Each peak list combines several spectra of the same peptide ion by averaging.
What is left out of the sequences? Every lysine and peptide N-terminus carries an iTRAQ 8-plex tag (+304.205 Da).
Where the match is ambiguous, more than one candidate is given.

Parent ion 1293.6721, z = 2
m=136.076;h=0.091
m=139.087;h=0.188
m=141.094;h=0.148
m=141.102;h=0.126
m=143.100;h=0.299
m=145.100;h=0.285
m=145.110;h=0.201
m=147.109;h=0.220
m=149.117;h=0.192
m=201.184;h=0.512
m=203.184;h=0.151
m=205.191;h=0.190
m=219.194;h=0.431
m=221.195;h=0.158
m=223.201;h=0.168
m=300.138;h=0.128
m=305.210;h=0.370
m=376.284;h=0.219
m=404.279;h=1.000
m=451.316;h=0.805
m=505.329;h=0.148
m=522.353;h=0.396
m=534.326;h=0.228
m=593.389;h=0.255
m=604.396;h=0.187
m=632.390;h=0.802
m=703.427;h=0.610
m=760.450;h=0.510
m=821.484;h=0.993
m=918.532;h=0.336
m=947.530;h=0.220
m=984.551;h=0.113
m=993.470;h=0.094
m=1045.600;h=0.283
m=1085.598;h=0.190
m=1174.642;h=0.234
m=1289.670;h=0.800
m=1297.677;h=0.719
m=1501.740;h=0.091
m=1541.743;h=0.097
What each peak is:
y1 +K 451.316
y2 +A 522.353
y3 +A 593.389
y5 +PM 821.484
y6 +Y 984.551
y7 +T 1085.598
y9 +PD 1297.677
y11 +ED 1541.743
b1 +V 404.279
b3 +EV 632.390
b4 +A 703.427
b5 +G 760.450
b7 +WV 1045.600
b8 +E 1174.642
b9 +D 1289.670
b11 +PD 1501.740
a1 376.284
a2 505.329
a3 604.396
int(PMA) 300.138
imm(Y) 136.076
whole tag 305.210
Peptide call: VEVAGWVEDPDTYPMAAK 99%
Modified residues: only the fixed ones; Calculated mass: 2585.3297 Da; Share of listed intensity explained: 69%; Bonds covered: 13 of 17; Protein match: Asparagine--tRNA ligase (asnS, P0A8M0); Taxon: Escherichia coli; Stretches of unproven order: E2-V3, W6-V7, P10-D11, P14-M15

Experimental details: Sample source (organism): Escherichia coli. The data were collected using HCD fragmentation.